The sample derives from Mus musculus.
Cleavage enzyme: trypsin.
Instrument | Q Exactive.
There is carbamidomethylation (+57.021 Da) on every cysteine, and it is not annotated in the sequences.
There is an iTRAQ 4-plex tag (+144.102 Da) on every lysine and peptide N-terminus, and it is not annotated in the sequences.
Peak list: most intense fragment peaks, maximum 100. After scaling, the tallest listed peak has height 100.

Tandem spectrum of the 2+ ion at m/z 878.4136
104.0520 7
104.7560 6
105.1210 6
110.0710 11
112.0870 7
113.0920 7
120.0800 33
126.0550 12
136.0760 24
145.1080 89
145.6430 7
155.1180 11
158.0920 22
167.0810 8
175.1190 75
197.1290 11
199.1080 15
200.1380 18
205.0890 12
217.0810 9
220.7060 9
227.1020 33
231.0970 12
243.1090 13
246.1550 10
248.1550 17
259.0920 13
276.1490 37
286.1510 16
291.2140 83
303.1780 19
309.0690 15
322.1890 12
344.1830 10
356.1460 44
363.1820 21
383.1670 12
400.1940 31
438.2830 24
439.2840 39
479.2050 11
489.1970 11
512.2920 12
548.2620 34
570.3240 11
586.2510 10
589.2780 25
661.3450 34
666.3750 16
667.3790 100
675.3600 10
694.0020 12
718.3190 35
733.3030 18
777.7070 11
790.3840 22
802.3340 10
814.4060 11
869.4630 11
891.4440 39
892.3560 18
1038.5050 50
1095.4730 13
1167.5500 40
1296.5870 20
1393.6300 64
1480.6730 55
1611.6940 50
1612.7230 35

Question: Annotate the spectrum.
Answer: y1 +R (175.1190), y2 +Q (303.1780), y4 +MN (548.2620), y5 +I (661.3450), y6 +E (790.3840), y7 +T (891.4440), y8 +F (1038.5050), y9 +E (1167.5500), y10 +E (1296.5870), y11 +P (1393.6300), y12 +S (1480.6730), b1 +M (276.1490), b2 +S (363.1820), b4 +PE (589.2780), b5 +E (718.3190), b8 +FTE (1095.4730), y1-NH3 (158.0920), y2-NH3 (286.1510), y3-NH3 (400.1940), a1 (248.1550), internal-PE-CO (199.1080), internal-PE (227.1020), internal-TE (231.0970), internal-NQ (243.1090), internal-EE (259.0920), internal-TEI (344.1830), internal-PEE (356.1460), internal-PEEFTE (733.3030), imm. M (104.0520), imm. R-NH3 (112.0870), imm. F (120.0800), cleaved tag (145.1080)

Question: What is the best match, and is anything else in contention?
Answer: MSPEEFTEIMNQR, 99%

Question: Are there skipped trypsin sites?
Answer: None.

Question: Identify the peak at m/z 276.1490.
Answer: Peak m/z 276.1490 -> b1: the first residue (M), charge 1+.